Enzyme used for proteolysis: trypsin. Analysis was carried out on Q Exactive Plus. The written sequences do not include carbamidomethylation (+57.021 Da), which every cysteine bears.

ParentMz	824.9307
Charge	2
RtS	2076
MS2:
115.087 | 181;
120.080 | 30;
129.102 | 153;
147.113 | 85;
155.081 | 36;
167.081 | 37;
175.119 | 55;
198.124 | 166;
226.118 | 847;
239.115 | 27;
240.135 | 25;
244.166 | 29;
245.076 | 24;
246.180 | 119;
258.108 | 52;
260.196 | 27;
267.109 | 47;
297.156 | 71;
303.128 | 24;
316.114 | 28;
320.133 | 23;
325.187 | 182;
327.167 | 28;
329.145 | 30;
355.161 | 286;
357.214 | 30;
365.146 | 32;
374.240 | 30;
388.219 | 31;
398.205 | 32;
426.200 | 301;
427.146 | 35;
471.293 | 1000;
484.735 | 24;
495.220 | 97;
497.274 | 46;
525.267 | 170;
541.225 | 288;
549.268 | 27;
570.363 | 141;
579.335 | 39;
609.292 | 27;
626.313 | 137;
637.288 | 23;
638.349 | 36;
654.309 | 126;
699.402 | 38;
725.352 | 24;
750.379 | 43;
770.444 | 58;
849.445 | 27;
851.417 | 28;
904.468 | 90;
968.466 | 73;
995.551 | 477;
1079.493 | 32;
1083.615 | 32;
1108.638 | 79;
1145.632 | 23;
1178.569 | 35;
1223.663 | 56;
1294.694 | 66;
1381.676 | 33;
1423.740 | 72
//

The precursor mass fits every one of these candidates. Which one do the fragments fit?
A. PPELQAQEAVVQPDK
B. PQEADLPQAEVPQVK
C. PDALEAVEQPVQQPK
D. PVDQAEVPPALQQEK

B

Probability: 99%
Annotated peaks:
- 471.293: y4
- 226.118: b2
- 995.551: y9
- 426.200: b4
- 541.225: b5
- 355.161: b3
- 325.187: int. VPQ
- 525.267: int. PQAEV
- 198.124: a2
- 129.102: y1-H2O
- 570.363: y5
- 626.313: a6
- 654.309: b6
- 246.180: y2
- 147.113: y1
- 1108.638: y10
- 1423.740: y13
- 297.156: int. PQA
- 1294.694: y12
- 770.444: y7
- 1223.663: y11
- 258.108: int. QE
- 699.402: y6
- 1178.569: b11
- 1079.493: b10
- 398.205: a4
- 357.214: y3-NH3
- 329.145: int. QEA
- 374.240: y3
- 316.114: int. EAD
- 327.167: a3
- 637.288: b6-NH3